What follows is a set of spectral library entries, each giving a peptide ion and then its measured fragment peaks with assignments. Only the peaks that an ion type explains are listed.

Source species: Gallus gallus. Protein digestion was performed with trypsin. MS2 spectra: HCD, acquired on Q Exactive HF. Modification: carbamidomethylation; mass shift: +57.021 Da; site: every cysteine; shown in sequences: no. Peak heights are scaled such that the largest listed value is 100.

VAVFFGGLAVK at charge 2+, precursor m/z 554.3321
(120.081, 83%) <immonium F>
(129.102, 25%) <y1-H2O>
(130.086, 11%) <y1-NH3>
(143.118, 75%) <a2>
(147.113, 20%) <y1>
(157.134, 4%) <int LA-CO>
(171.113, 100%) <b2>
(185.128, 3%) <int LA>
(219.149, 23%) <int VF-CO>
(228.135, 12%) <int GGL>
(242.151, 5%) <int GLA>
(246.182, 9%) <y2>
(247.144, 9%) <int VF>
(270.182, 17%) <b3>
(299.172, 11%) <int GGLA>
(317.219, 10%) <y3>
(318.180, 4%) <int AVF>
(487.325, 3%) <y5>
(544.346, 19%) <y6>
(691.414, 26%) <y7>
(838.483, 21%) <y8>
(1008.588, 4%) <y10>
Confidence: 99%